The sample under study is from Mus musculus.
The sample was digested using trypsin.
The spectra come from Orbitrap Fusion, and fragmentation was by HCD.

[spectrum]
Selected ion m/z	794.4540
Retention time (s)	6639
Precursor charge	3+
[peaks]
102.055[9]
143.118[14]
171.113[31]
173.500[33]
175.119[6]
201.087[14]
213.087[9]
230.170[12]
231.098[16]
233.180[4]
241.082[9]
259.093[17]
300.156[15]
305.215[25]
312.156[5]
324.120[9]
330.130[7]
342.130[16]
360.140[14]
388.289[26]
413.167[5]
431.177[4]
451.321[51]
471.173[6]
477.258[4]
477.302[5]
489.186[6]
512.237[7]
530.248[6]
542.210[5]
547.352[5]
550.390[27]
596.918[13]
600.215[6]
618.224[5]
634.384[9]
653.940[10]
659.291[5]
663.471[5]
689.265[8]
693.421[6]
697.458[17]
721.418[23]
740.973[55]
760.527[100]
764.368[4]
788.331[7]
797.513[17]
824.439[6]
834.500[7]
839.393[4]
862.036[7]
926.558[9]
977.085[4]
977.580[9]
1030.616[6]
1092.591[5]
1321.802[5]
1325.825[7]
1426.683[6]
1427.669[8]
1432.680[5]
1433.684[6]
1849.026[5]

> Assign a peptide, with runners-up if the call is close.
1) VAEETEEISSNK(+304.21)PLVK(+304.21) (0.99)

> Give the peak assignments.
  760.527 y4
  740.973 y8(2+)
  451.321 y1
  171.113 b2
  550.390 y2
  305.215 intact tag
  721.418 internal SSNK(+304.21)
  797.513 y9(2+)
  697.458 y7(2+)
  259.093 internal EE
  231.098 internal ET
  342.130 internal EET-H2O
  300.156 b3
  143.118 a2
  360.140 internal EET
  201.087 internal AE
  596.918 y5(2+)
  653.940 y6(2+)
  213.087 internal ET-H2O
  977.580 y12(2+) M+1
  241.082 internal EE-H2O
  926.558 y11(2+)
  634.384 internal SNK(+304.21)
  102.055 imm. E
  788.331 b7
  330.130 internal AEE
  512.237 b5-H2O
  862.036 y10(2+)
  489.186 internal EETE
  530.248 b5
  659.291 b6
  663.471 y3
  547.352 internal NK(+304.21)
  977.085 y12(2+)
  431.177 internal AEET

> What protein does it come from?
Craniofacial development protein 1 (Cfdp1, O88271), residues 131 to 146.

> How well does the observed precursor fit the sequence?
By calculation the m/z is 794.4522, which means an error of +2.3 ppm.

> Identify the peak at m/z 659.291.
m/z 659.291 is identified as b6, representing the first 6 residues (VAEETE), charge 1+.